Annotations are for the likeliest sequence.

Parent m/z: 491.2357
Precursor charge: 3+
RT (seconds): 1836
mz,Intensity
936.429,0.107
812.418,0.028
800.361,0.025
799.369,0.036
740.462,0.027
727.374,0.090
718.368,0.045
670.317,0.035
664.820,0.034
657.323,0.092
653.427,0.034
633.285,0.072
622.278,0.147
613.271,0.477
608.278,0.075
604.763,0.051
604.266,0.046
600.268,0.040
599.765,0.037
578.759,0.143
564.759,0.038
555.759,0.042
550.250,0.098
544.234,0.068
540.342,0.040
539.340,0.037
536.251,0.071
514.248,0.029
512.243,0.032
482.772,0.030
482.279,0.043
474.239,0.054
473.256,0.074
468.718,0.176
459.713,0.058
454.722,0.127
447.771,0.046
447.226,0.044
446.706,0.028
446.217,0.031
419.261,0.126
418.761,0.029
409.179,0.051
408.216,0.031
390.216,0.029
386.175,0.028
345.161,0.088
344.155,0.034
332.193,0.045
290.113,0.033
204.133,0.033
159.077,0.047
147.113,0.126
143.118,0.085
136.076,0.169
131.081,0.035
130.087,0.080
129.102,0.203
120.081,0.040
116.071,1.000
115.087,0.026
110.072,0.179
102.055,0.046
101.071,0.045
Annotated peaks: {"110.072": "Imm-H", "116.071": "y1", "136.076": "Imm-Y", "459.713": "b8-H2O 2+", "468.718": "b8 2+", "550.250": "b9 2+", "578.759": "b10 2+", "613.271": "b11-H2O 2+", "622.278": "b11 2+", "799.369": "b7", "936.429": "b8"}
Candidates:
- DSHTRTTHYGSLP 0.99
Elemental formula: C62H94N20O22; Calculated monoisotopic mass: 1470.6852 Da; Precursor error: +0.1 ppm; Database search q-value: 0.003; Precursor neutral mass: 1470.685 Da; Order not fixed by the main ion series: D1-T7

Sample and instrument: The sample is from Mus musculus. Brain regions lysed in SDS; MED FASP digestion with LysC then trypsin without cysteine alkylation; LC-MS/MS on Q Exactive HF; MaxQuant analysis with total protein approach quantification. Proteolysis: trypsin. Measured on Q Exactive HF (HCD).